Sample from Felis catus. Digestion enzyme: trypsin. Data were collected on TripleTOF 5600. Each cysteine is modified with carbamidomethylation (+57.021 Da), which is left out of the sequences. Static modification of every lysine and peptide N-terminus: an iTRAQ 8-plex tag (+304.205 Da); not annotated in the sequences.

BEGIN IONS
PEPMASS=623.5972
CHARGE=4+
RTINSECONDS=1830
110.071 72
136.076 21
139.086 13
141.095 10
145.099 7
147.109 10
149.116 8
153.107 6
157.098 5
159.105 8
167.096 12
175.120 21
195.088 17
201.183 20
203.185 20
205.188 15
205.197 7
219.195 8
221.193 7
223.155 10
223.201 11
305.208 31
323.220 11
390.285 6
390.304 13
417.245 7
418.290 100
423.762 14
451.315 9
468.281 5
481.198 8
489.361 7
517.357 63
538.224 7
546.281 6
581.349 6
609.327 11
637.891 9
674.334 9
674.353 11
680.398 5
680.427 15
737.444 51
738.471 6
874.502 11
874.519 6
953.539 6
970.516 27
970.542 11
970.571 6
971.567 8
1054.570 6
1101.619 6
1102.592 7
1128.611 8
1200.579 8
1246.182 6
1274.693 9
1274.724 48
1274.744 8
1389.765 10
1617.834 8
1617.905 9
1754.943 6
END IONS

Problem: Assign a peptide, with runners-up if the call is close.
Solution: IVYGHLDDPAKQEIER
Reliability: firm

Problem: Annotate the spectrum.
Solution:
418.290 b_1
110.071 imm(H)
517.357 b_2
737.444 b_4
175.120 y_1
136.076 imm(Y)
195.088 internal GH
680.427 b_3
390.304 a_1
674.353 y_5
609.327 b_8++
874.502 b_5
1389.765 y_9
1617.905 y_11
1274.744 y_8
489.361 a_2
417.245 y_3
1754.943 y_12
546.281 y_4

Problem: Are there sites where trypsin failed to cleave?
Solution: Count: 1. Location: after K11.

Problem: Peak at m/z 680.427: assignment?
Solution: The peak at m/z 680.427 is the ion b_3, which here means the first 3 residues (IVY), charge 1+.

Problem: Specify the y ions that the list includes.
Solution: y1, y3, y4, y5, y8, y9, y11 and y12.

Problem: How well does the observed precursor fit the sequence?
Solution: Computed m/z 623.5996, giving -3.8 ppm error.